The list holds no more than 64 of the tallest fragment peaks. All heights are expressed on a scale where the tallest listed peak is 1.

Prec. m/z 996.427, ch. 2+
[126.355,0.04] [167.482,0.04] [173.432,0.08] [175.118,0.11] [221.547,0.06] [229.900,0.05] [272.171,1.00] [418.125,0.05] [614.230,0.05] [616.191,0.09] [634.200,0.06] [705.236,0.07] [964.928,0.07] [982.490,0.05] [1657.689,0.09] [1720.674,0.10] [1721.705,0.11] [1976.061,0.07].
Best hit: (+42.01)-MEDSEALGFEHM(+15.99)GLDPR
Confidence: 90%
Mods: acetylation on the N-terminus and oxidation on M12 | Molecular formula: C83H126N22O31S2 | Monoisotopic mass: 1990.8401 Da | Bond coverage: 5 of 16 | Source protein: Probable ATP-dependent RNA helicase DDX56 (DDX56, Q9NY93) | Position in protein: 1-17 | Observed mass: 1990.839 Da | Order not fixed by the main ion series: M1-D3, S4-E5, L7-D15
Fragment matches: y1 = 175.118, y2 = 272.171, b3 = 418.125, b5-H2O = 616.191, b5 = 634.200, b6 = 705.236, b15 = 1720.674

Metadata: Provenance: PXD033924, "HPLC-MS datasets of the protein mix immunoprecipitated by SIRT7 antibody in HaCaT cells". Source organism: Homo sapiens. SIRT7 (or control IgG) co-immunoprecipitation with crosslinked protein A/G magnetic beads; SDS-PAGE, Coomassie staining, in-gel trypsin digestion, ZipTip C18 cleanup; Orbitrap Fusion LC-MS/MS, Proteome Discoverer search. The proteins were cleaved with trypsin. Data were collected with HCD fragmentation on Orbitrap Fusion.